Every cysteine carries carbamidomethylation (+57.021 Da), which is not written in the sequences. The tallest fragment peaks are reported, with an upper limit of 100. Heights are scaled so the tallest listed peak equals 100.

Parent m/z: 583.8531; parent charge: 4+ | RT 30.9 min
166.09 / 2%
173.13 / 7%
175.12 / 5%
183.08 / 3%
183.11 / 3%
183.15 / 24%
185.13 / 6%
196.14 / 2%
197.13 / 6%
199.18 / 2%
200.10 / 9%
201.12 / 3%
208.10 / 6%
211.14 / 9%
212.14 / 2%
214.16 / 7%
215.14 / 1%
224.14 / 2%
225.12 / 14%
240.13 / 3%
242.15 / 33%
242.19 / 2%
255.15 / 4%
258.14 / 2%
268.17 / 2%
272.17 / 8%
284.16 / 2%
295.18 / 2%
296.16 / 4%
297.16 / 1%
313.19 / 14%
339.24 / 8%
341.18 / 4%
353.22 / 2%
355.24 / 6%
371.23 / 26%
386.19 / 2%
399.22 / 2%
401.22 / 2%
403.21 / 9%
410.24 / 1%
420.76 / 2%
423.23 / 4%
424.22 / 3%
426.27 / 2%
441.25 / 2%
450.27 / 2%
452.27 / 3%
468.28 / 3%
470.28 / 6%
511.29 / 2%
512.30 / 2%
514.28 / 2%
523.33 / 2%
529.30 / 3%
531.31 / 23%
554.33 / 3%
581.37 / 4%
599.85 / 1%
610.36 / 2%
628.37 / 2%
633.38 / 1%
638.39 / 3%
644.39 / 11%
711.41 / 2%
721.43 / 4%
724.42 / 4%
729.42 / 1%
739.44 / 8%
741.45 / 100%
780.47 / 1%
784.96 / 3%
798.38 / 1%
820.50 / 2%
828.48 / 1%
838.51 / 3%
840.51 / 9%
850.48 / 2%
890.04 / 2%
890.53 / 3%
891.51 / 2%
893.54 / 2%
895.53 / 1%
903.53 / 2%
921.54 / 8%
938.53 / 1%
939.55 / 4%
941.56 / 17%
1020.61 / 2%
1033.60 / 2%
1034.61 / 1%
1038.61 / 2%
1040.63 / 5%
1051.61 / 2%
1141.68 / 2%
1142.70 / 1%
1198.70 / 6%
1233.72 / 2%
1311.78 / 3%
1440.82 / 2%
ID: IQLAQPIKELGTVTVPIKMPR
Estimated confidence: 99%
Elemental formula: C106H186N28O28S
Calculated monoisotopic mass: 2331.3712 Da
Explained intensity: 79%
Bond coverage: 18 of 20
From protein: Large ribosomal subunit protein bL9 (rplI, A0A0K2G6G8)
Precursor neutral mass: 2331.383 Da
Fragment ions: 173.13 [internal-TV-CO]; 175.12 [y1]; 183.11 [internal-TV-H2O]; 183.15 [internal-PI-CO]; 185.13 [internal-LA]; 197.13 [internal-VP]; 200.10 [internal-AQ]; 201.12 [internal-TV]; 211.14 [internal-PI]; 214.16 [a2]; 224.14 [b2-H2O]; 225.12 [b2-NH3]; 240.13 [internal-KE-H2O]; 242.15 [b2]; 242.19 [internal-IK]; 255.15 [y2-NH3]; 258.14 [internal-KE]; 272.17 [y2]; 297.16 [internal-AQP]; 313.19 [internal-QLA]; 339.24 [internal-PIK]; 355.24 [b3]; 371.23 [y6^2+]; 386.19 [y3-NH3]; 403.21 [y3]; 410.24 [internal-LAQP]; 420.76 [y7^2+]; 426.27 [b4]; 441.25 [internal-QLAQ]; 468.28 [internal-PIKE]; 470.28 [internal-PIKM]; 512.30 [y9-NH3^2+]; 514.28 [y4-NH3]; 531.31 [y4]; 554.33 [b5]; 581.37 [internal-PIKEL]; 599.85 [y11^2+]; 633.38 [b6-H2O]; 638.39 [internal-PIKELG]; 644.39 [y5]; 724.42 [y6-NH3]; 741.45 [y6]; 784.96 [y14^2+]; 840.51 [y7]; 890.04 [y16^2+]; 890.53 [y16^2+ isotope]; 941.56 [y8]; 1040.63 [y9]; 1141.68 [y10]; 1198.70 [y11]; 1311.78 [y12]; 1440.82 [y13]

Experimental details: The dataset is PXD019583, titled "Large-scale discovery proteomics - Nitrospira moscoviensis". The sample analysed here came from Nitrospira moscoviensis. Recorded for this sample: strain: M-1; genome: NZ_CP011801.1; material: cells; medium: NOB mineral salts medium with nitrite; setting: membrane bioreactor, steady state; extract: membrane protein fraction (DDM solubilised). Digestion was done with trypsin. The spectra were recorded on Q Exactive.